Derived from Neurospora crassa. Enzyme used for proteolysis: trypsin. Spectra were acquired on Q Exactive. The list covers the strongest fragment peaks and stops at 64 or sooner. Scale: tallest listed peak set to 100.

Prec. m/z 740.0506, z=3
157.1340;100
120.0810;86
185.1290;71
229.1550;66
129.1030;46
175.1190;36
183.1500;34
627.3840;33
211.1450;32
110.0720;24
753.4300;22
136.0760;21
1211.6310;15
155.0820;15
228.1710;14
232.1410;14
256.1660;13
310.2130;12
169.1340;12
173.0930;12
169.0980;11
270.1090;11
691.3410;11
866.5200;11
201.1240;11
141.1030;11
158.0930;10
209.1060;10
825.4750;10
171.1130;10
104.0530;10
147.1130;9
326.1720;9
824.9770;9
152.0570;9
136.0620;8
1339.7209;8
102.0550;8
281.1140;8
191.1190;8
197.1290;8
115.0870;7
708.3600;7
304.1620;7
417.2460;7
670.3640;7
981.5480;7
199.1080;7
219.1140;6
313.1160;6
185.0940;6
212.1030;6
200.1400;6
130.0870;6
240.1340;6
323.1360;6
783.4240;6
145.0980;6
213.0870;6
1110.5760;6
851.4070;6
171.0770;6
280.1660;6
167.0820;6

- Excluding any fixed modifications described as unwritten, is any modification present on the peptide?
  Yes, modified as follows: phosphorylation on S15.

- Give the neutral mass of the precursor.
  2217.130 Da, calculated as (m/z − 1.00728) × 3.

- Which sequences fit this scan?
  1. ALATDPIVKTEDIGS(ph)PLLER (confident, 99%)

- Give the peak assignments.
  157.13 a2, 185.13 b2, 175.12 y1, 627.38 y5, 753.43 y7-H3PO4, 1211.63 y11-H3PO4, 228.17 a3, 256.17 b3, 310.21 internal PIV, 158.09 y1-NH3, 326.17 internal DPI, 1339.72 y12-H3PO4, 102.06 Imm-E, 304.16 y2, 417.25 y3, 670.36 y12-H3PO4 2+, 1110.58 y10-H3PO4, 851.41 y7

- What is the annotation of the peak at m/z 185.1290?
  The signal at m/z 185.1290 corresponds to b2, namely the first 2 residues (AL), charge 1+.

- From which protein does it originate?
  Ribonucleoside-diphosphate reductase large chain (rnr-1, Q9UW15), residues 861 to 880.

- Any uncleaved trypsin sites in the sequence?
  1: after K9.

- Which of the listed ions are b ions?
  b2 and b3.